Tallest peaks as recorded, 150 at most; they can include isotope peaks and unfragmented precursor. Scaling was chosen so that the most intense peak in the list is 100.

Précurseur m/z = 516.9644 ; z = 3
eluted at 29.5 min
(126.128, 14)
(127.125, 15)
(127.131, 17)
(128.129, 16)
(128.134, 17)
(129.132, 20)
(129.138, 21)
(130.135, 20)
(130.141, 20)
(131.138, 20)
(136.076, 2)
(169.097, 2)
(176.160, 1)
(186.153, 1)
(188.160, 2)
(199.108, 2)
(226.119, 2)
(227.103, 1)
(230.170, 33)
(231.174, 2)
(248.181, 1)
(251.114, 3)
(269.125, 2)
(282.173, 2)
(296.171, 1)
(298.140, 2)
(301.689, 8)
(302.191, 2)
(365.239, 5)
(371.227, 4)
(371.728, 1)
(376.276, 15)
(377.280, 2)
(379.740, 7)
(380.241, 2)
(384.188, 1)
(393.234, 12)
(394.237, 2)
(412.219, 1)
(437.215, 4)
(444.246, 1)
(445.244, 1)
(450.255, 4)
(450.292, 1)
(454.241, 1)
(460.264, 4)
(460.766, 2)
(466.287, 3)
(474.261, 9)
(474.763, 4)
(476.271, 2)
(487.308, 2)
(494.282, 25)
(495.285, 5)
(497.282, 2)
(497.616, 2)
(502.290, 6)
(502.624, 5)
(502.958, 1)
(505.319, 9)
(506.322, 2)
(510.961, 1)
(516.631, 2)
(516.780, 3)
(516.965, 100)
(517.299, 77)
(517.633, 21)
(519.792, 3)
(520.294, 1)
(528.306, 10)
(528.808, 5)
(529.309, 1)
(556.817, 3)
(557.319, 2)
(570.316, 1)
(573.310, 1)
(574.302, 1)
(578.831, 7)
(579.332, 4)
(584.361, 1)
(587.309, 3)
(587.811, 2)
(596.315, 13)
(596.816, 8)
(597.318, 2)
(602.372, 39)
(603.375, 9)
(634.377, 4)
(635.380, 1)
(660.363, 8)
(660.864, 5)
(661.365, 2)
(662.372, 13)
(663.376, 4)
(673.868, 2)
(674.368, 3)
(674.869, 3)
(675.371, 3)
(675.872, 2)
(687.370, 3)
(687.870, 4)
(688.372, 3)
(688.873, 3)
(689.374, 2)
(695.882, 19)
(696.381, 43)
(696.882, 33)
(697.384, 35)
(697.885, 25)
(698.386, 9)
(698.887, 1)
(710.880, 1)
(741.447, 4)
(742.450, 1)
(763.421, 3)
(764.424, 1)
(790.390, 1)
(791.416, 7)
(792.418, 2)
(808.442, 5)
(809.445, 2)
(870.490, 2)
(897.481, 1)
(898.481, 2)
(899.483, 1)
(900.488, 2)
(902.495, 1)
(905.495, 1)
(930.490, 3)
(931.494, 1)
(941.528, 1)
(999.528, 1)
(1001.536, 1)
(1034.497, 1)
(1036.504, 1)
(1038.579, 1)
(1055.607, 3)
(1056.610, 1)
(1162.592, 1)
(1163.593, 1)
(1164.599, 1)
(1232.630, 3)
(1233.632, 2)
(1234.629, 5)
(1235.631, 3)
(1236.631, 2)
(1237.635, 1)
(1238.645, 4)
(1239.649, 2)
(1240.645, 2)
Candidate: [TMT6plex]-YTPAERPEK[TMT6plex]
Certainty: firm, 99%
Modified residues: a TMT 6/10/11-plex tag on the N-terminus and a TMT 6/10/11-plex tag on K9; Molecular formula: C64[13C]8H115N15[15N]2O20; Backbone bonds with an ion: 7 of 8; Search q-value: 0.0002; Observed mass: 1547.871 Da
Peak labels: 126.128: reporter ion; 127.125: reporter ion; 127.131: reporter ion; 128.129: reporter ion; 128.134: reporter ion; 129.132: reporter ion; 129.138: reporter ion; 130.135: reporter ion; 130.141: reporter ion; 131.138: reporter ion; 136.076: Y immonium; 169.097: internal PA; 199.108: internal TP; 227.103: internal PE; 230.170: tag ion; 231.174: tag ion iso1; 298.140: internal PAE; 301.689: y3(2+); 302.191: y3(2+) iso1; 365.239: a1; 371.227: y4-NH3(2+); 371.728: y4-NH3(2+) iso1; 376.276: y1; 377.280: y1 iso1; 379.740: y4(2+); 380.241: y4(2+) iso1; 393.234: b1; 394.237: b1 iso1; 454.241: internal PAER; 466.287: a2; 474.261: b6(2+); 474.763: b6(2+) iso1; 476.271: b2-H2O; 487.308: y2-H2O; 494.282: b2; 495.285: b2 iso1; 505.319: y2; 506.322: y2 iso1; 510.961: precursor-H2O(3+); 516.965: precursor(3+); 517.299: precursor(3+) iso1; 517.633: precursor(3+) iso2; 519.792: y7-NH3(2+); 520.294: y7-NH3(2+) iso1; 528.306: y7(2+); 528.808: y7(2+) iso1; 529.309: y7(2+) iso2; 570.316: y8-NH3(2+); 578.831: y8(2+); 579.332: y8(2+) iso1; 584.361: y3-H2O; 587.309: b8(2+); 587.811: b8(2+) iso1; 602.372: y3; 603.375: y3 iso1; 634.377: a4; 635.380: a4 iso1; 662.372: b4; 663.376: b4 iso1; 741.447: y4-NH3; 742.450: y4-NH3 iso1; 763.421: a5; 764.424: a5 iso1; 791.416: b5; 792.418: b5 iso1; 870.490: y5-NH3; 930.490: b6-NH3; 931.494: b6-NH3 iso1; 941.528: y6-NH3; 1038.579: y7-NH3; 1055.607: y7; 1056.610: y7 iso1

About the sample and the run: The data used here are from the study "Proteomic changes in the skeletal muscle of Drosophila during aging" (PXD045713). Source species: Drosophila melanogaster. The study asks how the skeletal muscle proteome of Drosophila changes with age, as part of work on the ubiquitin-conjugating enzyme UBE2D/eff in proteostasis. Thoraces from young (1-week) and old (8-week) male w1118 flies (5 biological replicates each) were TMT-labelled, pooled and fractionated, so every run holds all samples. Recorded for this sample: run type: fraction series; strain: w1118; material: thorax (skeletal muscle), male; mixed conditions: age 1 week and 8 weeks; fraction: 14. Cleaved with trypsin. MS instrument: Orbitrap Fusion | fragmentation: HCD.